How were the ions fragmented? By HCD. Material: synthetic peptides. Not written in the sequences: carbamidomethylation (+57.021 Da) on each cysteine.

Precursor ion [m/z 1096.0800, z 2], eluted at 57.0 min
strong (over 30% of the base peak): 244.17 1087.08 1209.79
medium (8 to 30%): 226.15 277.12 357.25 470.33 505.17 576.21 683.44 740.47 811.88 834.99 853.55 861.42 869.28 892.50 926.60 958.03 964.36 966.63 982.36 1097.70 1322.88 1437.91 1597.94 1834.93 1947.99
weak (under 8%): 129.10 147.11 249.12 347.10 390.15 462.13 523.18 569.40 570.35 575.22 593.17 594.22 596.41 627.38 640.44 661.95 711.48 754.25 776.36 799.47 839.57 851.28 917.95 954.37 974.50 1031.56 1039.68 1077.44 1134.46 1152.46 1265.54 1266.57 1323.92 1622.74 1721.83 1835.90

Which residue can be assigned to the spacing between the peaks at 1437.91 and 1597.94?
The interval measures 160.03 and matches cysteine (C) with carbamidomethylation, residue mass 160.03.

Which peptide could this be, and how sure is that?
EFMDACDILGLSKAAVILPK
Confidence in the match: 99%

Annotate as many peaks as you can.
{"129.10": "y1-H2O", "147.11": "y1", "226.15": "y2-H2O", "244.17": "y2", "249.12": "a2", "277.12": "b2", "347.10": "DAC internal", "357.25": "y3", "390.15": "b3-H2O", "470.33": "y4", "505.17": "b4-H2O", "523.18": "b4", "569.40": "y5", "576.21": "b5-H2O", "594.22": "b5", "640.44": "y6", "661.95": "y13²⁺", "711.48": "y7", "754.25": "b6", "776.36": "b14²⁺", "799.47": "y15²⁺", "811.88": "b15²⁺", "834.99": "y16²⁺", "839.57": "y8", "861.42": "b16²⁺", "869.28": "b7", "892.50": "y17²⁺", "917.95": "b17²⁺", "926.60": "y9", "954.37": "a8", "958.03": "y18²⁺", "964.36": "b8-H2O", "974.50": "b18²⁺", "982.36": "b8", "1031.56": "y19²⁺", "1039.68": "y10", "1077.44": "b9-H2O", "1087.08": "parent-H2O²⁺", "1134.46": "b10-H2O", "1152.46": "b10", "1209.79": "y12", "1322.88": "y13", "1437.91": "y14", "1597.94": "y15", "1622.74": "b15", "1721.83": "b16", "1834.93": "b17", "1947.99": "b18"}

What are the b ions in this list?
b2, b4, b5, b6, b7, b8, b10, b14, b15, b16, b17 and b18.